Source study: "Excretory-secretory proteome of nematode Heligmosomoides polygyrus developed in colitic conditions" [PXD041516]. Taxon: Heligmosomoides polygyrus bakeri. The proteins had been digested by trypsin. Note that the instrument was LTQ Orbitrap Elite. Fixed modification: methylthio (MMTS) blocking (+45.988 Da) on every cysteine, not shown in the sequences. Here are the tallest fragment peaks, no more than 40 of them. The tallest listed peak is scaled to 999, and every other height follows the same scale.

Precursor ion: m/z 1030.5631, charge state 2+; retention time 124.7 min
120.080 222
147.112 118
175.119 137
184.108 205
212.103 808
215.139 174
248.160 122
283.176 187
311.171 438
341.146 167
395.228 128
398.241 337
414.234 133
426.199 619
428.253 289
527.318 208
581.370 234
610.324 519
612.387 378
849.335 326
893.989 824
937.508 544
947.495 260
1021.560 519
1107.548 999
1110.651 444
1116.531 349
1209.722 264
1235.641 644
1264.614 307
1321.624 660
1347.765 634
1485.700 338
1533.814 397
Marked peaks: {"147.112": "y1", "248.160": "y2", "395.228": "y3", "610.324": "y5", "1107.548": "y9", "1235.641": "y10", "1533.814": "y13", "215.139": "b2", "428.253": "b4", "527.318": "b5", "1021.560": "precursor-H2O^2", "398.241": "VANI internal", "414.234": "TVNV internal", "120.080": "F immonium"}
Peptide call: ITVNVANIKPDWVSQFTK
Reliability: 99%
Modifications: none; Molecular formula: C95H150N24O27; Mass error: +0.7 ppm; Bonds covered: 9 of 17; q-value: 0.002; Cleavage: one end was not made by the enzyme; Stretches of unproven order: I1-T2, V3-N4, A6-I8, P10-V13, S14-Q15